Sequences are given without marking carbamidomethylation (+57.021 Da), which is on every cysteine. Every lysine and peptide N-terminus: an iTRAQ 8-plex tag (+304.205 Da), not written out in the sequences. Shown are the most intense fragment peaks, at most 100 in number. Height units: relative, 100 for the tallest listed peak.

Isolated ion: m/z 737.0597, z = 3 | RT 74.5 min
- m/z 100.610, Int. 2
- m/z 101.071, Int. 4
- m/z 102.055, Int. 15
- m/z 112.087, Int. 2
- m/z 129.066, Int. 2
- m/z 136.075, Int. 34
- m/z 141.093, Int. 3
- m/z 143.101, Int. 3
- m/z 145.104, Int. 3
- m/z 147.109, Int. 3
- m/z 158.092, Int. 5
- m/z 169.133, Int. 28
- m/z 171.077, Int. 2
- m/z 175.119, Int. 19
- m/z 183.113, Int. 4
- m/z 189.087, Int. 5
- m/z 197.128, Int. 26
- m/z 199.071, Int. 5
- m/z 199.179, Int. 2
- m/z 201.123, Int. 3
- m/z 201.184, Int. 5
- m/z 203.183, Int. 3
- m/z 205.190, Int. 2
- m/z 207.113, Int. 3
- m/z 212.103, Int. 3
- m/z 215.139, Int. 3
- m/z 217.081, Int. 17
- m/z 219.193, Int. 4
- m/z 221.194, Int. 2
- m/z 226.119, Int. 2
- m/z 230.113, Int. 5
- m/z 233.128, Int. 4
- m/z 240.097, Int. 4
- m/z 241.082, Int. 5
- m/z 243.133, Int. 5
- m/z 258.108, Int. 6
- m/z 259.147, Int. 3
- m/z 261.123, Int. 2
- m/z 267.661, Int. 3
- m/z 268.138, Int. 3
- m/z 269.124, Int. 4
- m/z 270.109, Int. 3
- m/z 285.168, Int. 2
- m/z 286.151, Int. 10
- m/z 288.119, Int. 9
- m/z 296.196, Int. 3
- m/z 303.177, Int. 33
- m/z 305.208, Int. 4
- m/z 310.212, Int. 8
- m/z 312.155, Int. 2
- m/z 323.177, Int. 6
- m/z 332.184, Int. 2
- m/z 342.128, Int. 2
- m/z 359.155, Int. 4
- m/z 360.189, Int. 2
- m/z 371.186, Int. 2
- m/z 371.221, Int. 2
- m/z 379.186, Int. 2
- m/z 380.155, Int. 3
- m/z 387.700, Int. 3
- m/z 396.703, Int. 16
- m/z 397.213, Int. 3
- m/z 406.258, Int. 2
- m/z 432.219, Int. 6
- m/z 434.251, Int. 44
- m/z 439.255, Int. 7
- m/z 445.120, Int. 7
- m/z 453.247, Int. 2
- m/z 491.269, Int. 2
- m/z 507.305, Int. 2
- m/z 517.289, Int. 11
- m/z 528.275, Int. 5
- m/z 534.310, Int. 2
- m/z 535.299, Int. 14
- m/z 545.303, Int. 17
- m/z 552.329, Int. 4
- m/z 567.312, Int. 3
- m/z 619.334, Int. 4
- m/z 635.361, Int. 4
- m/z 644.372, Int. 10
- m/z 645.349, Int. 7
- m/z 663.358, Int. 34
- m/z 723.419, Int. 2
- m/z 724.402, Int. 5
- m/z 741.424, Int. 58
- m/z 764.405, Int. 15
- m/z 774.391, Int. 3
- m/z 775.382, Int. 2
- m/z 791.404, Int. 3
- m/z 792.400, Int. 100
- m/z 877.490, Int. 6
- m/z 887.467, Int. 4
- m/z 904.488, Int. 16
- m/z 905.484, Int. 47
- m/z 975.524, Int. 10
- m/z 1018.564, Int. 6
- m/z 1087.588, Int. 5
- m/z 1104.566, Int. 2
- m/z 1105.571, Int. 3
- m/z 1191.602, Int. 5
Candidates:
1. ETQELLSEAYPVLEQR - 0.99
Modified residues: only the fixed ones | Theoretical neutral mass: 2208.1581 Da | Precursor error: -0.4 ppm | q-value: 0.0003 | Protein: Vezatin (Vezt, Q5XI52) | Neutral mass: 2208.157 Da
Fragment ions:
ion	m/z
imm(Q)	101.07
imm(E)	102.06
imm(R-17)	112.09
imm(Y)	136.08
y1-17	158.09
internal PV-28	169.13
y1	175.12
internal LS-18	183.11
internal SE-28	189.09
internal PV	197.13
internal SE-18	199.07
internal LS	201.12
internal TQ-18	212.10
internal EL-28	215.14
internal SE	217.08
internal TQ	230.11
internal YP-28	233.13
internal QE-18	240.10
internal EL	243.13
internal QE	258.11
internal YP	261.12
internal SEA-18	270.11
y2-18	285.17
y2-17	286.15
internal SEA	288.12
y2	303.18
cleaved tag	305.21
internal PVL	310.21
internal TQE	359.16
internal YPV	360.19
internal QEL	371.19
a1	406.26
y3	432.22
b1	434.25
internal PVLE	439.26
a2	507.31
b2-18	517.29
y4-17	528.28
b2	535.30
y4	545.30
internal PVLEQ	567.31
a3	635.36
y5	644.37
b3-18	645.35
b3	663.36
y6-18	723.42
y6-17	724.40
y6	741.42
a4	764.41
b4-18	774.39
b4-17	775.38
b4	792.40
a5	877.49
b5-18	887.47
y7	904.49
b5	905.48
y8	975.52
b6	1018.56
b7-18	1087.59
y9	1104.57
y9 13C	1105.57
y10	1191.60

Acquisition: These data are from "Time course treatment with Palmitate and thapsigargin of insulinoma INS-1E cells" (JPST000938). Biological source: Rattus rattus. Conditions of this sample: material: INS-1E insulinoma cells; strain: INS-1E. The protease here was trypsin. Peptides were fragmented with HCD and the spectra were recorded on LTQ Orbitrap Velos.